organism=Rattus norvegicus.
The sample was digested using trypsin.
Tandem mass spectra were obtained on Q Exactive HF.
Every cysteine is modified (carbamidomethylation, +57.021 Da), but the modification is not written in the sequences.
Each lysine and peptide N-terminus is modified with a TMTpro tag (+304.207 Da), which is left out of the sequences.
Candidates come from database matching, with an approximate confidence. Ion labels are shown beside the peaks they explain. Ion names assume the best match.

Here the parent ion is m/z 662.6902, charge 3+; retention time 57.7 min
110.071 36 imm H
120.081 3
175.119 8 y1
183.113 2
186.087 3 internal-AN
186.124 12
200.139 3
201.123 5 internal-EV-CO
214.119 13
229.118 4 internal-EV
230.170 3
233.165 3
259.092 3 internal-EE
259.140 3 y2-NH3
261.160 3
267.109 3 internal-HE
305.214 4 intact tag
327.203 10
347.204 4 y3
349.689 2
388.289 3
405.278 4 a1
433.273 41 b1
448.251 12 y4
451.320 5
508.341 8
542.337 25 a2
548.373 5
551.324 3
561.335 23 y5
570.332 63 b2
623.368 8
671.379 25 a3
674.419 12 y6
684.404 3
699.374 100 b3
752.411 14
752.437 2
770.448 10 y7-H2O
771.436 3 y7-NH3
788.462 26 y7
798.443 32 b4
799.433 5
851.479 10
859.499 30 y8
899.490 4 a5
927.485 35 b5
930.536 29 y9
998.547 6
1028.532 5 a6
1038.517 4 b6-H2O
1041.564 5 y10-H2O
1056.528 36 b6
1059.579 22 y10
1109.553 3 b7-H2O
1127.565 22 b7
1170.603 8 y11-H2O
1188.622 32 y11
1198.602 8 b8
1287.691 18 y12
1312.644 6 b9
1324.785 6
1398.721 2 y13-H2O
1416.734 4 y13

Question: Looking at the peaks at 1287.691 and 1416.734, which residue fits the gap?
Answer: The match is glutamate (E): gap 129.043, residue mass 129.043.

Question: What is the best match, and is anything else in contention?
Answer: QHEVEEAANILTATR
Posterior probability: 99%

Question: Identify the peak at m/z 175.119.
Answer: m/z 175.119 corresponds to y1, i.e. the last residue (R), charge 1+.

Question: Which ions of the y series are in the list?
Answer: y1, y3, y4, y5, y6, y7, y8, y9, y10, y11, y12 and y13.

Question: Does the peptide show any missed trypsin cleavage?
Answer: No missed cleavages.